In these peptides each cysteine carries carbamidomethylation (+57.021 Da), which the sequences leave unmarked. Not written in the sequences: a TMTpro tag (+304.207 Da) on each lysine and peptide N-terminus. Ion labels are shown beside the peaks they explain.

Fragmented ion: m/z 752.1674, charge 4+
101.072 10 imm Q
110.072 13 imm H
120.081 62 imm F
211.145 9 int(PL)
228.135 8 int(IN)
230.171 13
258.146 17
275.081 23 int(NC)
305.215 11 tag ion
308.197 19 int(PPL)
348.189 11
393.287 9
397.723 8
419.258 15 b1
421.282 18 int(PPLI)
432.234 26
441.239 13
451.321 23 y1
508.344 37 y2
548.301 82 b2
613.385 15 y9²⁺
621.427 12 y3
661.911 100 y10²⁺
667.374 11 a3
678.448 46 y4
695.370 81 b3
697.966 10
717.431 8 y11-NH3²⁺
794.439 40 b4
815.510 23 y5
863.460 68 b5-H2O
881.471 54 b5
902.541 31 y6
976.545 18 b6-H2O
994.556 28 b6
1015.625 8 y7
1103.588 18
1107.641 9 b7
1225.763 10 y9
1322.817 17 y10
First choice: NEFVSLINCSSQPPLISHGIGK
How sure: 99%
Other contenders: none in contention
Modified residues: only the fixed ones
Formula: C121[13C]14H219N31[15N]4O39S
Mass error: +3.4 ppm
Share of listed intensity explained: 88%
Backbone bonds with an ion: 16 of 21
Source protein: Double-stranded RNA-binding protein Staufen homolog 1 (STAU1, O95793)
Taxon: Homo sapiens
Precursor neutral mass: 3004.640 Da

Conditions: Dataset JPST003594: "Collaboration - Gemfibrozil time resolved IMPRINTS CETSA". Sample origin: Homo sapiens. Sample details: strain: PC3; fraction: 18. The protease here was trypsin. MS/MS on Q Exactive, fragmentation by HCD.